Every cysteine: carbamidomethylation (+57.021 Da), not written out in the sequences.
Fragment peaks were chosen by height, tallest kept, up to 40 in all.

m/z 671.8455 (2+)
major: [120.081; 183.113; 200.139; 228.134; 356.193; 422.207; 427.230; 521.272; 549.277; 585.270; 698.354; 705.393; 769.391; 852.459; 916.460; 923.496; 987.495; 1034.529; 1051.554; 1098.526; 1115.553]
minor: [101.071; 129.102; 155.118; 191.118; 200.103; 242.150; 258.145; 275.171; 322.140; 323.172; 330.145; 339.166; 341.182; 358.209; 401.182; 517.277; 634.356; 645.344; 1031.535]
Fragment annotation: 275.171 [y2+ +QK], 422.207 [y3+ +M[Oxidation]], 585.270 [y4+ +Y], 698.354 [y5+ +L], 769.391 [y6+ +A], 916.460 [y7+ +F], 987.495 [y8+ +A], 1115.553 [y9+ +Q], 228.134 [b2+ +NL], 356.193 [b3+ +Q], 427.230 [b4+ +A], 129.102 [y1-H2O+], 258.145 [y2-NH3+], 358.209 [y3-CH4SO+], 521.272 [y4-CH4SO+], 634.356 [y5-CH4SO+], 705.393 [y6-CH4SO+], 852.459 [y7-CH4SO+], 923.496 [y8-CH4SO+], 1051.554 [y9-CH4SO+], 1098.526 [y9-NH3+], 339.166 [b3-NH3+], 200.139 [a2+], 200.103 [int QA], 242.150 [int LQ], 101.071 [imm Q], 120.081 [imm F]
Leading candidate: NLQAFALYM[Oxidation]QK [secure]
Chemical formula: C61H95N15O17S; Calculated monoisotopic mass: 1341.6751 Da; Mass error: +1.0 ppm; Intensity explained: 85%; Bond coverage: 8 of 10; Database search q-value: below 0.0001; Species: Pisum sativum; Measured neutral mass: 1341.676 Da; Residues whose order the peaks leave open: N1-L2, Q10-K11

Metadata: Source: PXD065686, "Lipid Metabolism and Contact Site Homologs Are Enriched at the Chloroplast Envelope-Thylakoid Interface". Sample organism: Lathyrus oleraceus. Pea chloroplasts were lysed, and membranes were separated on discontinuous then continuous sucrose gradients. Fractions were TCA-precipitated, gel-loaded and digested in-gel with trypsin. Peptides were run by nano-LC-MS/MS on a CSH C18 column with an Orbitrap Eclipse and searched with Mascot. Experimental condition: material: chloroplast membrane fraction; extract: sucrose gradient membrane fraction, in-gel tryptic digest. Proteins were proteolysed with trypsin. For these measurements the instrument was Orbitrap Eclipse.